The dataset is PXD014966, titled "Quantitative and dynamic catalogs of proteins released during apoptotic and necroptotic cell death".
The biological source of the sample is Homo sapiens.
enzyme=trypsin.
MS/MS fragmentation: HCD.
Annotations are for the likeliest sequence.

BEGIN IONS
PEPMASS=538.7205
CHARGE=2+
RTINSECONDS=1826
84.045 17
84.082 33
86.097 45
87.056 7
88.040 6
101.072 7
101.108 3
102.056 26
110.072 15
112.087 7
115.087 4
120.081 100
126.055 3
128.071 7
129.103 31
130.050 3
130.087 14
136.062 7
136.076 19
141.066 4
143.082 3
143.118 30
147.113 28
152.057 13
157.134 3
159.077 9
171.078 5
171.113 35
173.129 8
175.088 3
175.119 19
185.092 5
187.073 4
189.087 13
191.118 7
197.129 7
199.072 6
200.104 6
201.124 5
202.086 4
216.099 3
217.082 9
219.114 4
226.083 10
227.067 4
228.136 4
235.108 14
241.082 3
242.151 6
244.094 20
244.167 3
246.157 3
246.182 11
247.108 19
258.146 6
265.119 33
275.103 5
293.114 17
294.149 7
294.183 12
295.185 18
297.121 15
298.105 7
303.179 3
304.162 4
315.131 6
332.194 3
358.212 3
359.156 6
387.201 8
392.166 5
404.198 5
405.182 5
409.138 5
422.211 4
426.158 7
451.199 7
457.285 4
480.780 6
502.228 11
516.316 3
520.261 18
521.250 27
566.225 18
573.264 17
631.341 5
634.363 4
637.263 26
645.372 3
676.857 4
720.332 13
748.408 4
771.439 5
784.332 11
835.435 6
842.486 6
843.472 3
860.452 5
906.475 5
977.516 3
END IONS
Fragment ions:
* 84.045 = Imm-E-H2O
* 88.040 = Imm-D
* 102.056 = a1+
* 112.087 = Imm-R-NH3
* 120.081 = Imm-F
* 136.076 = Imm-Y
* 175.119 = y1+
* 265.119 = a2+
* 275.103 = b2-H2O+
* 293.114 = b2+
* 304.162 = y2+
* 387.201 = y3-CH4SO+
* 451.199 = y3+
* 502.228 = y4-CH4SO+
* 566.225 = y4+
* 573.264 = y5-CH4SO+
* 637.263 = y5+
* 720.332 = y6-CH4SO+
* 784.332 = y6+
Match: EYFADM(+15.99)ER, high, 99%
Modified residues: oxidation on M6 | Theoretical neutral mass: 1075.4281 Da | Intensity explained: 34% | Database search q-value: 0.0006 | Residues the ladder does not order: E1-Y2
Looks chimeric with: VAASNIVQM(+15.99)K (2+, m/z 538.79): y1+ 147.113, b2+ 171.113, b3+ 242.151, y2+ 294.149, y3+ 422.211, y5+ 634.363, y6+ 748.408, y7+ 835.435, y8+ 906.475, y9+ 977.516